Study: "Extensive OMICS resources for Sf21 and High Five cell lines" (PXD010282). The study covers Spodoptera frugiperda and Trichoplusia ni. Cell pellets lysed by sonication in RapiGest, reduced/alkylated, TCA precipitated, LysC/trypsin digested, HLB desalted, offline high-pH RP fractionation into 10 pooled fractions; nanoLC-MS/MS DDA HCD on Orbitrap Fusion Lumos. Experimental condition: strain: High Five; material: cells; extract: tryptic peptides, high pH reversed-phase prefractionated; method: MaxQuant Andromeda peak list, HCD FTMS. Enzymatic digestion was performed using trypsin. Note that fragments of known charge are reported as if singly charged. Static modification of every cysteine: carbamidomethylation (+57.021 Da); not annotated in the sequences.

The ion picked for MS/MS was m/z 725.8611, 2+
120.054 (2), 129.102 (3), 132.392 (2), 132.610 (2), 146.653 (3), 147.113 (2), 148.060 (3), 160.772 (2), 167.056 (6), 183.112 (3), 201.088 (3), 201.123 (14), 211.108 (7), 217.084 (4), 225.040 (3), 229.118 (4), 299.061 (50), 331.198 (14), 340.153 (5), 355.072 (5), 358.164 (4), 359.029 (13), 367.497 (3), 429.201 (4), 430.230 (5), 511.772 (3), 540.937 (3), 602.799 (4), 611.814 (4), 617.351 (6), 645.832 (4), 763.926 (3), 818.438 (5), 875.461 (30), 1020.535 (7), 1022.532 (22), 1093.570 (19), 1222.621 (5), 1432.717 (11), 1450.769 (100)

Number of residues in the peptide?
Number of residues: 14.

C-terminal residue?
That is lysine (K).

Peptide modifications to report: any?
Yes, this peptide carries deamidation on Q1.

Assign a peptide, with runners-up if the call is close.
#1 Q[+0.9840]VEAFGSQSGKPSK | 0.99

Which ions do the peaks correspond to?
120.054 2 none
129.102 3 y1-H2O
132.392 2 none
132.610 2 none
146.653 3 none
147.113 2 y1
148.060 3 none
160.772 2 none
167.056 6 none
183.112 3 none
201.088 3 none
201.123 14 a2
211.108 7 b2-H2O
217.084 4 none
225.040 3 none
229.118 4 b2
299.061 50 none
331.198 14 y3
340.153 5 b3-H2O
355.072 5 none
358.164 4 b3
359.029 13 none
367.497 3 none
429.201 4 b4
430.230 5 none
511.772 3 y10(2+)
540.937 3 none
602.799 4 y12-H2O(2+)
611.814 4 y12(2+)
617.351 6 none
645.832 4 none
763.926 3 none
818.438 5 y8
875.461 30 y9
1020.535 7 none
1022.532 22 y10
1093.570 19 y11
1222.621 5 y12
1432.717 11 none
1450.769 100 none

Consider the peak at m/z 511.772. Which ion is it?
The peak at m/z 511.772 is assigned to y10(2+), which represents the last 10 residues (FGSQSGKPSK), charge 2+.